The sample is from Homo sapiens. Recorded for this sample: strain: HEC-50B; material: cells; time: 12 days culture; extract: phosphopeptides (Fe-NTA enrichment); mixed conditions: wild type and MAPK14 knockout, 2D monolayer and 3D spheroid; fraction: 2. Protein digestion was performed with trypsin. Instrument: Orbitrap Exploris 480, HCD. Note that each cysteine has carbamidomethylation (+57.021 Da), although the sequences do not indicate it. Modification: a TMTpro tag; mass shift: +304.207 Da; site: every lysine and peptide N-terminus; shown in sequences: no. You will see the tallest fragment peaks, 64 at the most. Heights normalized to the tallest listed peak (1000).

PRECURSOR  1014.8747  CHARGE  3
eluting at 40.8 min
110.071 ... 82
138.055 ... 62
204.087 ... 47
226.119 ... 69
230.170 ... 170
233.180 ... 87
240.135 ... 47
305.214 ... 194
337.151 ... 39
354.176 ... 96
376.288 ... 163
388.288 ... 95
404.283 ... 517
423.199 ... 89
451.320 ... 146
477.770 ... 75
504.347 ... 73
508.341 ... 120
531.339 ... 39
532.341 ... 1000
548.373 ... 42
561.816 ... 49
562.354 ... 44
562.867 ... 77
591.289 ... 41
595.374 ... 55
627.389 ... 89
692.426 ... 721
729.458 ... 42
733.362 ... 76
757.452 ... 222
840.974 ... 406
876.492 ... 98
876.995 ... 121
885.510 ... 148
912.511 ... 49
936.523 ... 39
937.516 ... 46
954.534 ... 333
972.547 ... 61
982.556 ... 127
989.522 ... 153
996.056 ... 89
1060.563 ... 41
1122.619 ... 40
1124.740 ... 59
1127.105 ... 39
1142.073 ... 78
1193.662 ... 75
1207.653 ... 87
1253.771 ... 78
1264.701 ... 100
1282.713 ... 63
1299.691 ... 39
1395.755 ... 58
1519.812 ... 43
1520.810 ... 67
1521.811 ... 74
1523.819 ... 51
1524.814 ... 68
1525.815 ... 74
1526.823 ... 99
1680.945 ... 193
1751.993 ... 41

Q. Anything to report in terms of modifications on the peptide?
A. Yep: phosphorylation on S6.

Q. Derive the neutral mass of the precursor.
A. By the relation M = (m/z − 1.00728) × 3, M is 3041.602 Da.

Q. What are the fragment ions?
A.
451.320,y1
508.341,y2
595.374,y3
692.426,y4
562.867,y5++
1253.771,y6
627.389,y6++
1680.945,y11
840.974,y11++
1751.993,y12
876.492,y12++
996.056,y15++
404.283,b1
532.341,b2
757.452,b4
885.510,b5
954.534,b6-H3PO4
1122.619,b8-H3PO4
1193.662,b9-H3PO4
1264.701,b10-H3PO4
1127.105,b17-H3PO4++
376.288,a1
504.347,a2
729.458,a4
1521.811,parent++
226.119,QP internal
240.135,PAA internal
354.176,QPQ internal
562.354,EK internal
305.214,cleaved tag
876.995,y12++ iso1

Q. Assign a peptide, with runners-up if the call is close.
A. VQPQQS[Phospho]PAAAPGGTDEKPSGK
Confidence: 0.99
Runners-up: -

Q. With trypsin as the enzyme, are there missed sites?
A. Zero.